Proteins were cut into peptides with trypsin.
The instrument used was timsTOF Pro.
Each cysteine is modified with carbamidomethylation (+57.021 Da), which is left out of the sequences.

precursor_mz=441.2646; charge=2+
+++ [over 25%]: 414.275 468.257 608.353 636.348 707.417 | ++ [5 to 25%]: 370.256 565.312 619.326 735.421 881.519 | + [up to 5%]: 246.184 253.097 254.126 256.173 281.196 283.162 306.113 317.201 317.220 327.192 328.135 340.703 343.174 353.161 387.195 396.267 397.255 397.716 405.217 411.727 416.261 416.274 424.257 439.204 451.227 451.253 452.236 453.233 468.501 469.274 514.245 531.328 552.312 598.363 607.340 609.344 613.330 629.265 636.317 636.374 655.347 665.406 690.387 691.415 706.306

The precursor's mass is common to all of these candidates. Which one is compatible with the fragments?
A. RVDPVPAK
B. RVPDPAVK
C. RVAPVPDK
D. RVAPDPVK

Answer: B
Matched b and y ions by option: 4 for A, 9 for B, 2 for C and 4 for D.

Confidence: confident
Peak identities: 468.257 is b4 | 636.348 is b6 | 608.353 is y6-H2O | 414.275 is y4 | 707.417 is y7-H2O | 735.421 is b7 | 565.312 is b5 | 619.326 is b6-NH3 | 256.173 is b2 | 451.227 is b4-NH3 | 283.162 is b5²⁺ | 246.184 is y2 | 317.220 is y3